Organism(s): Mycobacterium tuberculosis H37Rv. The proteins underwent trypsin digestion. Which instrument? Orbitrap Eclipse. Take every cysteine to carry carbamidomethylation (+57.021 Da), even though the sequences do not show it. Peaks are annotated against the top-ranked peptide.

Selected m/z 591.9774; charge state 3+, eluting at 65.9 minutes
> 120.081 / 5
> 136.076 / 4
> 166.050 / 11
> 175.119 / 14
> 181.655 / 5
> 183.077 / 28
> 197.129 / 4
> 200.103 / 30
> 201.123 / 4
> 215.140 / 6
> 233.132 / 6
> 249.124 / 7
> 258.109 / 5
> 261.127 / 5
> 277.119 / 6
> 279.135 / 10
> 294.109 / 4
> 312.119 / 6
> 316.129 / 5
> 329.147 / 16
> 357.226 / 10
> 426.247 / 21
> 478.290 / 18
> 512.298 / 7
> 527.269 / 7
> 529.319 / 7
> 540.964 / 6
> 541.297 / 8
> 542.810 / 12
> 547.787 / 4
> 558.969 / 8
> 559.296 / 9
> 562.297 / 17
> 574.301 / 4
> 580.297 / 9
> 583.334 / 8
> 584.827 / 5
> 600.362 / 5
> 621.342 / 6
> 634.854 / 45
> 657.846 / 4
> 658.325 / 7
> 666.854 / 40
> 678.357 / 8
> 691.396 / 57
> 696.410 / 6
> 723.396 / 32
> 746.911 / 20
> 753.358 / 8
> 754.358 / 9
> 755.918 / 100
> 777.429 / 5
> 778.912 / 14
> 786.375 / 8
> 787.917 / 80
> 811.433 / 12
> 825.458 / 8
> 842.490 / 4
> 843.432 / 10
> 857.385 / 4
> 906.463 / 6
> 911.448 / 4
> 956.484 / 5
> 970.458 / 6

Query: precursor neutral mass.
It comes to 1772.910 Da, via (m/z − 1.00728) × 3.

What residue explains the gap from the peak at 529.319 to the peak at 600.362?
Observed 71.043, residue mass 71.037, matched to alanine (A).

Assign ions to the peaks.
y(1) +R: 175.119
y(4) +PTR: 529.319
y(5) +A: 600.362
y(6)(2+) +I: 357.226
y(7) +E: 842.490
y(8)(2+) +L: 478.290
y(9)(2+) +E: 542.810
y(11)(2+) +M(ox)T: 666.854
y(12)(2+) +I: 723.396
y(13)(2+) +E: 787.917
b(2) +AQ: 200.103
b(3) +E: 329.147
y(4)-17: 512.298
y(5)-17: 583.334
y(6)-17: 696.410
y(7)-17: 825.458
y(10)-17(2+): 584.827
y(11)-64(2+): 634.854
y(11)-18(2+): 657.846
y(12)-64(2+): 691.396
y(13)-64(2+): 755.918
y(13)-18(2+): 778.912
y(14)-17(2+): 843.432
b(2)-17: 183.077
b(3)-17: 312.119
int IM(ox)-28: 233.132
int QE: 258.109
int IM(ox): 261.127
int APTR: 426.247

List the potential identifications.
AQEIM(ox)TELEIAPTRR (0.99)

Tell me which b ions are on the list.
b2 and b3.